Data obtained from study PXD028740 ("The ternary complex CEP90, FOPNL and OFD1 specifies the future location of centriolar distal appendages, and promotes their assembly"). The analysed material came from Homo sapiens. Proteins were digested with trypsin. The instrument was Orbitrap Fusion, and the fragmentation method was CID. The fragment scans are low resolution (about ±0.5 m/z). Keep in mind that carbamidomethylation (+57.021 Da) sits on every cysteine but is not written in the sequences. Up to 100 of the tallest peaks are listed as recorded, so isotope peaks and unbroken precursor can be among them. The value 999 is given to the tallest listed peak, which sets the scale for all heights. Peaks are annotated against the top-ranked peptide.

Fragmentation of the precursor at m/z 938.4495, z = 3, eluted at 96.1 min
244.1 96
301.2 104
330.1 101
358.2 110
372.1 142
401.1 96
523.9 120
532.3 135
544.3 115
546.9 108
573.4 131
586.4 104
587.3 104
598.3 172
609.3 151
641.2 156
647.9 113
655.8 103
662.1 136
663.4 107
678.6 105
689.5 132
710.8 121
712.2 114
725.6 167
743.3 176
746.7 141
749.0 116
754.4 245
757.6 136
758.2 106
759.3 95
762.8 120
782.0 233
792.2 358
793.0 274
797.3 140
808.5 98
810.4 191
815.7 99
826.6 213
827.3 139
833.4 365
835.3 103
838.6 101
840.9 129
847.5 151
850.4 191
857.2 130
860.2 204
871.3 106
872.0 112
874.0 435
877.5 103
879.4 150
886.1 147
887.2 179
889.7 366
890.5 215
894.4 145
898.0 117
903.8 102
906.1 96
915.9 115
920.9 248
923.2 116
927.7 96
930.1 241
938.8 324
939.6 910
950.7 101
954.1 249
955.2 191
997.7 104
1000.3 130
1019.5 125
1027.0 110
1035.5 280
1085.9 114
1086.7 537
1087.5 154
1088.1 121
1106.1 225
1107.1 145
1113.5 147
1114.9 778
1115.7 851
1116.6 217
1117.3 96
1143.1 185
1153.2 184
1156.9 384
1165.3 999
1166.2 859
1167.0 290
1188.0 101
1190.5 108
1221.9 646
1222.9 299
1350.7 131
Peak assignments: no ion series assigned
Interpretation: no peptide assigned
Observed mass: 2812.327 Da